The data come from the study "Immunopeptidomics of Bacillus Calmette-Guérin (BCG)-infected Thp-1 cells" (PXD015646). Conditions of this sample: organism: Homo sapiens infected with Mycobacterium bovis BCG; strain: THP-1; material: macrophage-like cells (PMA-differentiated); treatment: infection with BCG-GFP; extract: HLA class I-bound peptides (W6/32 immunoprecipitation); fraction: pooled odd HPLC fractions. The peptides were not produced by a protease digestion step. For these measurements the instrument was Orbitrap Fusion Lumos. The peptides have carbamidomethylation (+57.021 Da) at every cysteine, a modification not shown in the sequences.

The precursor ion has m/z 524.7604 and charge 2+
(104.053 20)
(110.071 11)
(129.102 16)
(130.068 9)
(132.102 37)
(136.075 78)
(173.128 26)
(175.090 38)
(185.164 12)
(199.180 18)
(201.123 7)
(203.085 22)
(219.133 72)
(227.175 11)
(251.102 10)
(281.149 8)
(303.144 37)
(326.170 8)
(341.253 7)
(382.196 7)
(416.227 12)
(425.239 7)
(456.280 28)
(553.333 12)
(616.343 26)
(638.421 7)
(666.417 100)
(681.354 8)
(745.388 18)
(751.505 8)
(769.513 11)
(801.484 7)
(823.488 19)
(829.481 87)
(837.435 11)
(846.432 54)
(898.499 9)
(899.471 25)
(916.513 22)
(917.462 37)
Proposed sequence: MATESILHF
Reliability: 0.99
PTMs: none
Monoisotopic mass: 1047.5059 Da
Error: +0.3 ppm
Cleavages seen: 6 of 8
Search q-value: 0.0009
Order taken from the database: S5-I6, H8-F9
Peak annotations:
ion	m/z
y7	846.432
a2	175.090
y8	917.462
y2	303.144
y5	616.343
b2	203.085
imm M	104.053
y6	745.388
y3	416.227
imm H	110.071
Probably mixed in: KLVDPLYSI/2 at m/z 524.31, with y1 132.102, y2 219.133, b3 341.253, y3 382.196, b4 456.280, b5 553.333, b6 666.417, b7 829.481, b8 916.513